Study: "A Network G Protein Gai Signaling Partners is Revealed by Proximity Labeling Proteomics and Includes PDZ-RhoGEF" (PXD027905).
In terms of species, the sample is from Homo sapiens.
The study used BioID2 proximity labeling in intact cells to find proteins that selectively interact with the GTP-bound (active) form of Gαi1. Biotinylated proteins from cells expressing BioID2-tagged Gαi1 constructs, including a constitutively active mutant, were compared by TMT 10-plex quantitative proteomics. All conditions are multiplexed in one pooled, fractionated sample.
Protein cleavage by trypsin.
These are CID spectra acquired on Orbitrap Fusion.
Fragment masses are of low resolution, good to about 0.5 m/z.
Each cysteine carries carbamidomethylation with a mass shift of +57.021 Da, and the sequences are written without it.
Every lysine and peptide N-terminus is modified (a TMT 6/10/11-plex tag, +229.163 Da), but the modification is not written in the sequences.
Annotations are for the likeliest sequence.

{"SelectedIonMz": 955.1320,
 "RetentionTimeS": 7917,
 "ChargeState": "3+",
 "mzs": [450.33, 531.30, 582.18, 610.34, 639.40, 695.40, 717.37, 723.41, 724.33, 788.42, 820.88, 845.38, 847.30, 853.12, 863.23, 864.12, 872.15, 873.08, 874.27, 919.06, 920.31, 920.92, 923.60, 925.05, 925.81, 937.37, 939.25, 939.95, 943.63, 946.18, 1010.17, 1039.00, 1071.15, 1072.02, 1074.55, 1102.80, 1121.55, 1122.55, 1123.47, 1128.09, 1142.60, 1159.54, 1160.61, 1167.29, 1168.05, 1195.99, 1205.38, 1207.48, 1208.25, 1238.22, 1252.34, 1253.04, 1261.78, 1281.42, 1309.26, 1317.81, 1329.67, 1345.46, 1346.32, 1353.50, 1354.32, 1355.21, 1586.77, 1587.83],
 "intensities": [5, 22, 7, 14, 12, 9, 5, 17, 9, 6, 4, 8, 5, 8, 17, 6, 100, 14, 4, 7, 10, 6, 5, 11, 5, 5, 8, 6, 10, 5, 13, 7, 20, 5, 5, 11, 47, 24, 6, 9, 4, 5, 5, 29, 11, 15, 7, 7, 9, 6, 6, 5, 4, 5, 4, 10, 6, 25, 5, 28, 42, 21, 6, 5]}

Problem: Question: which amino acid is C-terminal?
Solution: Arginine, R.

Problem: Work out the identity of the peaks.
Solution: 450.33 [b_2], 531.30 [y_5], 610.34 [b_3], 639.40 [b_8^2], 695.40 [a_4], 717.37 [y_7], 723.41 [b_4], 724.33 [b_4 13C], 788.42 [y_8], 845.38 [y_9], 853.12 [b_12^2], 872.15 [y_18^2], 925.05 [b_14^2], 1010.17 [b_16^2], 1071.15 [y_21^2], 1102.80 [b_19^2], 1121.55 [b_7], 1122.55 [b_7 13C], 1142.60 [y_13-17], 1159.54 [y_13], 1167.29 [b_20^2], 1195.99 [b_21^2], 1252.34 [b_22^2], 1329.67 [y_15], 1345.46 [b_24^2], 1586.77 [y_17], 1587.83 [y_17 13C]

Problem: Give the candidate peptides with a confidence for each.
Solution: GYCLPWDRPCGLGSGLGAGEGLGER 99%

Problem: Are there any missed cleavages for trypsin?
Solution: Missed sites: 0.

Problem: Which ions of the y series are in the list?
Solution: y5, y7, y8, y9, y13, y15, y17, y18 and y21.

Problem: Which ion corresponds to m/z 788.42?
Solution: Ion: y_8. m/z: 788.42. Corresponds to the last 8 residues (AGEGLGER), charge 1+.

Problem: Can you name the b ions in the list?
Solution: b2, b3, b4, b7, b8, b12, b14, b16, b19, b20, b21, b22 and b24.